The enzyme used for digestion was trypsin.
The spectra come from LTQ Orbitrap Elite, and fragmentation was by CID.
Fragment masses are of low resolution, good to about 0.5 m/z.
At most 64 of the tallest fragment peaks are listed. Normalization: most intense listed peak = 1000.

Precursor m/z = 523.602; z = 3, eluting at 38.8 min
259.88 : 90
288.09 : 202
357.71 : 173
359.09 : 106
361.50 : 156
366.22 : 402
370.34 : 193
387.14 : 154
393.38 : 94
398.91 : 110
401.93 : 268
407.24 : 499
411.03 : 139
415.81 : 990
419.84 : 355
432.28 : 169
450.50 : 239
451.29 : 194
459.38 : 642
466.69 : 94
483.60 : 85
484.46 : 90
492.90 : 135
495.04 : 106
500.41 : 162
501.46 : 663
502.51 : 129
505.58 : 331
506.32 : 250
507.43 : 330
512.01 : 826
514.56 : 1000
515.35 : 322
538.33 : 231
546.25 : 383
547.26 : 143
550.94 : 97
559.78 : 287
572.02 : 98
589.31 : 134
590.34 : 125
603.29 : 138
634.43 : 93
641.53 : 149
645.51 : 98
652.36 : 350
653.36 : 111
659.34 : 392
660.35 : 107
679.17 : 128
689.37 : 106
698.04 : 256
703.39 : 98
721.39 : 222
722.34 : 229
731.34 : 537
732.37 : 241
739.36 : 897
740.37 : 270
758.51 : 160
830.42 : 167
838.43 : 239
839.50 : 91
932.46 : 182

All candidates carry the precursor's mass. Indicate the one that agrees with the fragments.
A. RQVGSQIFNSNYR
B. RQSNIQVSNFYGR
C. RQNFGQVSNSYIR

Candidate C: RQNFGQVSNSYIR. Matched b and y ions by option: 4 for A, 2 for B and 21 for C.

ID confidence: 99%
Peaks accounted for:
mz,ion
288.09,y2
366.22,b6^2+
370.34,y6^2+
415.81,b7^2+
419.84,y7^2+
451.29,y3
459.38,b8^2+
507.43,b9-H2O^2+
512.01,y9^2+
538.33,y4
546.25,b4
547.26,b4 13C
550.94,b10-H2O^2+
559.78,b10^2+
603.29,b5
641.53,b11^2+
652.36,y5
653.36,y5 13C
698.04,b12^2+ or y12-H2O^2+
731.34,b6
732.37,b6 13C
739.36,y6
740.37,y6 13C
830.42,b7
838.43,y7
839.50,y7 13C